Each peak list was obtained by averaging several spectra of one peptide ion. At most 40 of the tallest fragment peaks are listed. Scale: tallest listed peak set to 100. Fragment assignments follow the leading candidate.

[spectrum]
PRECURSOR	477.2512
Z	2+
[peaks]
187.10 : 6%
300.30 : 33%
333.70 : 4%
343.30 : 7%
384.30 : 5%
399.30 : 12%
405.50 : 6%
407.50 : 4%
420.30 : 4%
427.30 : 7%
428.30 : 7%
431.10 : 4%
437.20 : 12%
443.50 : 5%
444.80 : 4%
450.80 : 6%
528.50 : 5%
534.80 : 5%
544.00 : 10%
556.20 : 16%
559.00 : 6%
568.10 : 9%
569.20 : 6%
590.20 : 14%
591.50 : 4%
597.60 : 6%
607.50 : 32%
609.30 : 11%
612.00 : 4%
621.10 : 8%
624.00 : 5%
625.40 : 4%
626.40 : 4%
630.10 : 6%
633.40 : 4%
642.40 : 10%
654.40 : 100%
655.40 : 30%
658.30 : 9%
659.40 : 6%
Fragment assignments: y3 +DHR = 427.30, y6 +VGA = 654.40, y7++ +L = 384.30, b2 +WL = 300.30, b3 +V = 399.30, b6 +GAD = 642.40, a4 = 428.30, y6 iso1 = 655.40
Candidates, best first:
* WLVGADHR [probable]
Modifications: none; Monoisotopic mass: 952.4879 Da; Share of listed intensity explained: 47%; Protein match: Ferric enterobactin transport system permease protein FepD (fepD, P23876)

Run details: Organism(s): Escherichia coli. MS2 fragmentation method: CID. Fragment m/z values are accurate only to about 0.5.